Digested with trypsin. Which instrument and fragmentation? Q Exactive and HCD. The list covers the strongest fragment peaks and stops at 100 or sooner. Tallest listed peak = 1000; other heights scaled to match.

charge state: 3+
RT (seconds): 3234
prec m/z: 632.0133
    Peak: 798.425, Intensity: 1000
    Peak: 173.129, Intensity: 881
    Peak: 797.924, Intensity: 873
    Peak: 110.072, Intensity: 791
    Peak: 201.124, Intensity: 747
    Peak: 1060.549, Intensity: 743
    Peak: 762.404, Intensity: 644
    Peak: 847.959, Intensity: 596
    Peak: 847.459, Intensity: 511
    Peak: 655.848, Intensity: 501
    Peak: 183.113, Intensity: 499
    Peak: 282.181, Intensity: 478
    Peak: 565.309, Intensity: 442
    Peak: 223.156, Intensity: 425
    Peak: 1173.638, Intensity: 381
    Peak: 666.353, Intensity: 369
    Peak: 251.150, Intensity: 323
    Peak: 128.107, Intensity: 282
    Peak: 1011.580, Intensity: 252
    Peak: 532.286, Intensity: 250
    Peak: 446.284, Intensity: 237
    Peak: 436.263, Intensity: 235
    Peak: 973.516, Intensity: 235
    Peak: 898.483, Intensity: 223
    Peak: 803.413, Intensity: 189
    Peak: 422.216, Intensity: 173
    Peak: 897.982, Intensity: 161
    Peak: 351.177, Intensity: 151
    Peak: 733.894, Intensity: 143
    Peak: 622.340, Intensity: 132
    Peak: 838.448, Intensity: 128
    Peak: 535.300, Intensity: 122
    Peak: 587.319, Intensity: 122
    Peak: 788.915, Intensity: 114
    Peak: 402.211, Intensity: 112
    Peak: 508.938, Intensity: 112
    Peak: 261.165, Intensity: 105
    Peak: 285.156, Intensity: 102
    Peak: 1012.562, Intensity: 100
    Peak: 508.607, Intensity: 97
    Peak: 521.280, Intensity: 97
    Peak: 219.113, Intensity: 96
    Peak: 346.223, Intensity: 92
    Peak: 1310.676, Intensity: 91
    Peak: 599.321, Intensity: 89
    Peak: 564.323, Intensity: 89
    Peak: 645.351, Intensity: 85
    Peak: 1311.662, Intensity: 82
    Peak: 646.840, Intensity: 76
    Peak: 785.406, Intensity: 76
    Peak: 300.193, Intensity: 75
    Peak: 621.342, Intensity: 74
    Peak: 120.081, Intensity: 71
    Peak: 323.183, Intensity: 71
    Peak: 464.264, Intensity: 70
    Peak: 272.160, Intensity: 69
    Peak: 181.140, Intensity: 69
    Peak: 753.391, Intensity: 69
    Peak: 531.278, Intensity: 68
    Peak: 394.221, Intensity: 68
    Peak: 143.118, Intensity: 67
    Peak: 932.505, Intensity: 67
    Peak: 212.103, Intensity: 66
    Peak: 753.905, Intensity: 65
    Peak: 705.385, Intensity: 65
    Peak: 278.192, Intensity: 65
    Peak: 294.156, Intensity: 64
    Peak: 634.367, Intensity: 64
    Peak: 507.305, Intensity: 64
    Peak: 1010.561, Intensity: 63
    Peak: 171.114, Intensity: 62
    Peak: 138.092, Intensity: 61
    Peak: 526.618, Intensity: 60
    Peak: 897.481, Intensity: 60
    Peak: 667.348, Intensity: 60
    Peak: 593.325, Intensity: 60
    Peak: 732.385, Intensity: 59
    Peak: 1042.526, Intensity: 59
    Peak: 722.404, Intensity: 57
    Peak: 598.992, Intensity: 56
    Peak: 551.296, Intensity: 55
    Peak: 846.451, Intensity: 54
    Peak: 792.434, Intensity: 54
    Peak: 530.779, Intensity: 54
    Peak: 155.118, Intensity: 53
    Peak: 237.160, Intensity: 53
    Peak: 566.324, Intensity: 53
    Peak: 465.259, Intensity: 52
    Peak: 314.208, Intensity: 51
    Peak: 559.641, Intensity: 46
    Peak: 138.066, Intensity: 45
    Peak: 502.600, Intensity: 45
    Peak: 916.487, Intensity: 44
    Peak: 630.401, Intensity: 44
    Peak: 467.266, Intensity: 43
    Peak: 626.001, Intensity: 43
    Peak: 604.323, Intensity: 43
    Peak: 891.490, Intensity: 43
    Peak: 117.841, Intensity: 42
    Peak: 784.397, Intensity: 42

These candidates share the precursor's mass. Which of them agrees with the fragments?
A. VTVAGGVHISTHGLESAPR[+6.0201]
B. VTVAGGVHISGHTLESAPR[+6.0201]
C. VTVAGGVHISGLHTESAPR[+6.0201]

Option C, VTVAGGVHISGLHTESAPR[+6.0201].

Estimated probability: 99%
Peaks accounted for: 110.072 imm H; 143.118 int(VA-CO); 171.114 int(VA); 173.129 a(2); 181.140 y(1); 183.113 b(2)-H2O; 201.124 b(2); 223.156 int(HI-CO); 251.150 int(HI); 261.165 y(2)-NH3; 272.160 int(TVA); 278.192 y(2); 282.181 b(3)-H2O; 285.156 int(VAGG); 294.156 int(GVH); 300.193 b(3); 351.177 int(GGVH); 402.211 y(7)^2; 436.263 y(4); 467.266 b(6)-H2O; 530.779 y(10)^2; 531.278 y(10)^2 13C; 532.286 y(16)^3; 565.309 y(5); 566.324 b(7)-H2O; 587.319 y(11)^2; 598.992 y(18)^3; 646.840 y(12)-H2O^2; 655.848 y(12)^2; 666.353 y(6); 705.385 y(13)^2; 733.894 y(14)^2; 753.391 y(15)-H2O^2; 762.404 y(15)^2; 785.406 y(7)-H2O; 788.915 y(16)-H2O^2; 797.924 y(16)^2; 798.425 y(16)^2 13C; 803.413 y(7); 838.448 y(17)-H2O^2; 847.459 y(17)^2; 847.959 y(17)^2 13C; 897.982 y(18)^2; 898.483 y(8)-H2O; 916.487 y(8); 973.516 y(9); 1042.526 y(10)-H2O; 1060.549 y(10); 1173.638 y(11)